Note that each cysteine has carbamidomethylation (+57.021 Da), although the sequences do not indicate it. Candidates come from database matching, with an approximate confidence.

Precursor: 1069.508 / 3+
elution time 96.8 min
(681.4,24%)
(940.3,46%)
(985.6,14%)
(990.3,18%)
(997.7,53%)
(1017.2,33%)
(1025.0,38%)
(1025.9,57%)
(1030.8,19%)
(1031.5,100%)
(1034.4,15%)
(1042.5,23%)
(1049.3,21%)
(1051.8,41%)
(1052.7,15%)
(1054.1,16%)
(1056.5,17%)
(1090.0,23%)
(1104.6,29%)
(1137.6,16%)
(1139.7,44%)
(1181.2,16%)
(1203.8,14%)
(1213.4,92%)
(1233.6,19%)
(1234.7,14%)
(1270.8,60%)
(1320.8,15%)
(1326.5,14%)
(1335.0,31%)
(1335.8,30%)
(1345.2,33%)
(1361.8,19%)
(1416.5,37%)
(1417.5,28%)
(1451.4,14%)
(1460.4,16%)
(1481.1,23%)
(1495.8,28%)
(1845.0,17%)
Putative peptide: unassigned
Neutral mass: 3205.502 Da

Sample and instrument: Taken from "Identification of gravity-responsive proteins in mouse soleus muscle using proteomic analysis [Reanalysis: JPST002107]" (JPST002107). The sample derives from Mus musculus. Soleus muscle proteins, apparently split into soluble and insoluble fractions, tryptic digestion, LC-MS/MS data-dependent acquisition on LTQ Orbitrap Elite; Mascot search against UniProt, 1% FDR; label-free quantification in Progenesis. Digestion protease: trypsin. Spectra from LTQ Orbitrap Elite, fragmentation method CID. The fragment scans are low resolution (about ±0.5 m/z).